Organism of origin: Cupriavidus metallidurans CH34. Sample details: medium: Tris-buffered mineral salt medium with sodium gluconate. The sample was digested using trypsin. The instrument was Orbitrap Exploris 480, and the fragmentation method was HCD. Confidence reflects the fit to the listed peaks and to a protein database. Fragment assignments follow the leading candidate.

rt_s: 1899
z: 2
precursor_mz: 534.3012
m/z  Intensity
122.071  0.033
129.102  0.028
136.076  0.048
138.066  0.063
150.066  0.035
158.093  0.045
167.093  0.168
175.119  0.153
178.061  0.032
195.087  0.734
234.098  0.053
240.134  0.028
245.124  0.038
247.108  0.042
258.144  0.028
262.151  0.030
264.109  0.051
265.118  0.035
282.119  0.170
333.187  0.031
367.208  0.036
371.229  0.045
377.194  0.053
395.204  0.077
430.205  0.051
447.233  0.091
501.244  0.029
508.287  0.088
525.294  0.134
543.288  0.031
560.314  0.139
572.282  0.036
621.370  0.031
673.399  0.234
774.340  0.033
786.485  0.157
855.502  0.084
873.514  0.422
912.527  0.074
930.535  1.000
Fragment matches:
- y1, 175.119
- y2, 262.151
- y3, 333.187
- y4, 447.233
- y5, 560.314
- y6, 673.399
- y7, 786.485
- y8, 873.514
- y9, 930.535
- b2, 195.087
- b3, 282.119
- b4, 395.204
- b5, 508.287
- b6, 621.370
- y1-NH3, 158.093
- y2-NH3, 245.124
- y4-NH3, 430.205
- y5-NH3, 543.288
- y8-H2O, 855.502
- y9-H2O, 912.527
- b3-H2O, 264.109
- b4-H2O, 377.194
- a2, 167.093
- a4, 367.208
- prec-H2O 2+, 525.294
- GSI-H2O internal, 240.134
- GSI internal, 258.144
- GSIL internal, 371.229
Call: HGSILINASR, confident
Mods: none | Molecular formula: C45H78N16O14 | Calculated monoisotopic mass: 1066.5883 Da | Precursor mass error: -0.5 ppm | Matched intensity: 90% | Backbone bonds with an ion: 9 of 9 | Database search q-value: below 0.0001 | Protein match: D-3-phosphoglycerate dehydrogenase, NAD-binding (serA2, Q1LEM4) | Position in protein: 252-261 | Protein's organism: Cupriavidus metallidurans | Precursor neutral mass: 1066.588 Da